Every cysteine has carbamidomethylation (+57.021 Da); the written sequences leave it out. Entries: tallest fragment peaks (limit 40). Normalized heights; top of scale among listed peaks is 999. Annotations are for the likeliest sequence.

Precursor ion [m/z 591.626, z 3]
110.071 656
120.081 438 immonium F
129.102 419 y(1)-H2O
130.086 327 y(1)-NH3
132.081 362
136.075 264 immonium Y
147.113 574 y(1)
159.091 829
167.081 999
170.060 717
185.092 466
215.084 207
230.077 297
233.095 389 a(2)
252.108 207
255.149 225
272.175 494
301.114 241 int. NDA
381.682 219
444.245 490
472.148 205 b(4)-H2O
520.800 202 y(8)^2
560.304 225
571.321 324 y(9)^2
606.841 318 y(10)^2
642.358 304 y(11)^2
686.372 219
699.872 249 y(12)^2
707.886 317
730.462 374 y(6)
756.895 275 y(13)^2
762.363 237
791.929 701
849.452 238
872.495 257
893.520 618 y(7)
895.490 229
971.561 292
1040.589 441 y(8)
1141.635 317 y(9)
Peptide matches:
1. EMNDAATFYTNRVLK - 99%
Mods: none
Chemical formula: C77H121N21O25S
Calculated monoisotopic mass: 1771.8563 Da
Cleavages seen: 9 of 14

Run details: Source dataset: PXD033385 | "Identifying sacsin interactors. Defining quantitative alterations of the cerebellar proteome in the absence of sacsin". Species listed for the study: Homo sapiens and Mus musculus. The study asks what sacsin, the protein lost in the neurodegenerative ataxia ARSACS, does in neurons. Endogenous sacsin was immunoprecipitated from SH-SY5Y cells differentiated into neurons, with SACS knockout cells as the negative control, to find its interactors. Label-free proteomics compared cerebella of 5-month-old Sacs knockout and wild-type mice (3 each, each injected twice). Recorded for this sample: strain: C57BL/6; material: cerebellum; genotype: Sacs knockout; extract: whole tissue lysate (8 M urea); method: Orbitrap Exploris 480. Cleavage enzyme: trypsin. The data were collected using HCD fragmentation.